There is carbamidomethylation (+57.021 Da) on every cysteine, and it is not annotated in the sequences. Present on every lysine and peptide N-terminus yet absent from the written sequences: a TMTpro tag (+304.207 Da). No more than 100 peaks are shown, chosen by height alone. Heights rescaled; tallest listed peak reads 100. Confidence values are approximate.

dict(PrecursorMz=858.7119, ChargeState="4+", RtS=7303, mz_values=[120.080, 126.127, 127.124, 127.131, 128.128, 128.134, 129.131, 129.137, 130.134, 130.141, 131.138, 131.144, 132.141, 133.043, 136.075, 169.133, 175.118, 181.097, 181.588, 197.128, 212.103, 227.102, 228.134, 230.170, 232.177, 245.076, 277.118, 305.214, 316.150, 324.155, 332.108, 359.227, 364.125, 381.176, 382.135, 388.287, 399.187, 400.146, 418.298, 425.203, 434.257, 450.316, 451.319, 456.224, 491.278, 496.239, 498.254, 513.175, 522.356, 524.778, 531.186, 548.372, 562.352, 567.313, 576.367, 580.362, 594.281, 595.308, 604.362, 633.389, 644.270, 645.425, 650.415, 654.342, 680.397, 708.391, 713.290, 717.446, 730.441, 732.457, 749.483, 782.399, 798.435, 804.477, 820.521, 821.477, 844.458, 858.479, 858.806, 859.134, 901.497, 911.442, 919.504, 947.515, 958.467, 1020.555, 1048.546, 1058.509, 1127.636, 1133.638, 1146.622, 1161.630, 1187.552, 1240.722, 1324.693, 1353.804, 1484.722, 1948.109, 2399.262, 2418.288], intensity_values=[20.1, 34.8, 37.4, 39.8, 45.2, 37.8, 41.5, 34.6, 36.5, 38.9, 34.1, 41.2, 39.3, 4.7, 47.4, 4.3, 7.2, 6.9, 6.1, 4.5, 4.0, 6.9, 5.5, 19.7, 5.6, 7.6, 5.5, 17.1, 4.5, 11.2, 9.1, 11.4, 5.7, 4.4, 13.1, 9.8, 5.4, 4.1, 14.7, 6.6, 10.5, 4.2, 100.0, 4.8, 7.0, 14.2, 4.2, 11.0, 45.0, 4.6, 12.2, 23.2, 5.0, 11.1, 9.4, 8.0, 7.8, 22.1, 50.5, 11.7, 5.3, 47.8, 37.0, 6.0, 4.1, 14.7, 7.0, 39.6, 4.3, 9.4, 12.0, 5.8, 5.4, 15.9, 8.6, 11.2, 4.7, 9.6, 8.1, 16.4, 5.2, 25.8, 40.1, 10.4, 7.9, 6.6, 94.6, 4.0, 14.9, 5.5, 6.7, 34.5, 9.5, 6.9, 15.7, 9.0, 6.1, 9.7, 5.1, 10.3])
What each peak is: nothing assigned
Plausible peptides: unassigned

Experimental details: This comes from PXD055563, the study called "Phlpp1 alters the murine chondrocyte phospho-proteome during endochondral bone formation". The sample under study is from Mus musculus. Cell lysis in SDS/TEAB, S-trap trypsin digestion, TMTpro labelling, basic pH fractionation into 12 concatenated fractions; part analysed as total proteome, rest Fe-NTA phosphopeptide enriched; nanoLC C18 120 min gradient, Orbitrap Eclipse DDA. Conditions of this sample: material: chondrocytes; extract: total protein (unenriched); fraction: 04. Digestion enzyme: trypsin.